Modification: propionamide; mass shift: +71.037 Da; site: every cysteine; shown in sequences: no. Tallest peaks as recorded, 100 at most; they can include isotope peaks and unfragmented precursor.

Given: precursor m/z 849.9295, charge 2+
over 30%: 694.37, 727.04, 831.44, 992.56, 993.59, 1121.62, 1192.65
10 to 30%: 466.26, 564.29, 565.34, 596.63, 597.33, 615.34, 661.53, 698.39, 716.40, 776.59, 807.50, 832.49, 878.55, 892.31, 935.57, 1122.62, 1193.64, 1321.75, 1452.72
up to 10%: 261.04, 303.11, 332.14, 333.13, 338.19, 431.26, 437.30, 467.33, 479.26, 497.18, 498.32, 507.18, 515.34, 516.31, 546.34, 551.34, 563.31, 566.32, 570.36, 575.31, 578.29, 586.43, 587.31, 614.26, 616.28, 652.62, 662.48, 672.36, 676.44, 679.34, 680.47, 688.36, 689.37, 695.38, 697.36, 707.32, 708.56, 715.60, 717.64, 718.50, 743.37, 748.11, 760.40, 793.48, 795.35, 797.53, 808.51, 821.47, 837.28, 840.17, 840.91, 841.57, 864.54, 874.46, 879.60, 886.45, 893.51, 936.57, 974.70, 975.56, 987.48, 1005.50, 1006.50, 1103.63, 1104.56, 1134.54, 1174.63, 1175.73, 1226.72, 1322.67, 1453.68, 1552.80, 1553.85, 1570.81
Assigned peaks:
- 303.11: y2 +RK
- 466.26: y3 +Y
- 565.34: y4 +V
- 694.37: y5 +E
- 807.50: y6 +I
- 878.55: y7 +A
- 935.57: y8 +G
- 992.56: y9 +G
- 1121.62: y10 +E
- 1192.65: y11 +A
- 1321.75: y12 +E
- 661.53: y12^2+
- 1452.72: y13 +M
- 727.04: y13^2+
- 776.59: y14^2+ +V
- 507.18: b4
- 578.29: b5 +A
- 707.32: b6 +E
- 821.47: b8 +GG
- 892.31: b9 +A
- 1005.50: b10 +I
- 1134.54: b11 +E
- 1552.80: b14 +VYR
- 676.44: y5-H2O
- 975.56: y9-NH3
- 1103.63: y10-H2O
- 1174.63: y11-H2O
- 874.46: b9-H2O
- 987.48: b10-H2O
- 479.26: a4
- 679.34: a6
- 840.91: p-H2O^2+
- 467.33: y3 isotope
- 566.32: y4 isotope
- 695.38: y5 isotope
- 808.51: y6 isotope
- 879.60: y7 isotope
- 936.57: y8 isotope
- 993.59: y9 isotope
- 1006.50: b10 isotope
- 1122.62: y10 isotope
- 1193.64: y11 isotope
- 1322.67: y12 isotope
- 1453.68: y13 isotope
- 1553.85: b14 isotope
Suggested sequence: FVMEAEGGAIEVYRK, 0.99
Formula: C76H119N19O23S | Calculated mass: 1697.8447 Da | Neutral mass: 1697.844 Da

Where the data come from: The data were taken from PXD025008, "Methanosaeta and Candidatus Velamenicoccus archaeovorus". Sample details: run type: fraction series; organism: Methanosaeta and Candidatus Velamenicoccus archaeovorus (enrichment culture); material: cells; medium: methanogenic medium with limonene as carbon source; fraction: gel slice 10. The proteins had been digested by trypsin. The instrument was LTQ Orbitrap Velos, and the fragmentation method was CID. Fragment tolerance: 0.5 m/z.